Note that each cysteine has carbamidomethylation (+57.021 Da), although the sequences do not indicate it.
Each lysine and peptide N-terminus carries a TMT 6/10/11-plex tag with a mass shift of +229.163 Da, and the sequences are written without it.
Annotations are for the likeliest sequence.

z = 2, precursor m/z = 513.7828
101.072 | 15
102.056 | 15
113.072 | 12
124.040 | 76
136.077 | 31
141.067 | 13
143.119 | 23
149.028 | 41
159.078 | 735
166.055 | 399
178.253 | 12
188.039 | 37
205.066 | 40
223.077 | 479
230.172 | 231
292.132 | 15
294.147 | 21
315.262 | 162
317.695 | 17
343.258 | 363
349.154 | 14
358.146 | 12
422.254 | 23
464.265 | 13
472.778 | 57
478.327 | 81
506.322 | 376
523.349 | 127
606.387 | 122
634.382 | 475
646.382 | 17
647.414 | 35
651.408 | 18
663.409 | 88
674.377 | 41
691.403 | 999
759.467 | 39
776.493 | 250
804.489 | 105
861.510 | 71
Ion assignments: imm Q at 101.07, y1-CH4SO+ at 102.06, imm Y at 136.08, y2-CH4SO+ at 159.08, y1+ at 166.06, y2-H2O+ at 205.07, y2+ at 223.08, tag ion at 230.17, int. YQ at 292.13, a1+ at 315.26, b1+ at 343.26, int. YQG at 349.15, a2+ at 478.33, b2+ at 506.32, a3+ at 606.39, b3+ at 634.38, a4+ at 663.41, b4-NH3+ at 674.38, b4+ at 691.40, a5+ at 776.49, b5+ at 804.49, b6+ at 861.51
Possible sequences:
- LYQGIGM[Oxidation] [0.99]
Mods: oxidation on M7 | Calculated mass: 1025.5419 Da | Share of listed intensity explained: 90% | Backbone bonds with an ion: 6 of 6 | Protein: Peptidoglycan-binding LysM (Dhaf_2242, B8FSR2) | Position in protein: 141-147 | Organism: Desulfitobacterium hafniense | Observed mass: 1025.551 Da

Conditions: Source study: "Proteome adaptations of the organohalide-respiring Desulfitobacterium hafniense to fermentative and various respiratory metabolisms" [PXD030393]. Taxon: Desulfitobacterium hafniense DCB-2. Sample details: strain: DCB-2; material: cells; extract: OFF-Gel peptide fraction; fraction: 03. The enzyme used for digestion was trypsin. The spectra come from Orbitrap Fusion Lumos, and fragmentation was by HCD.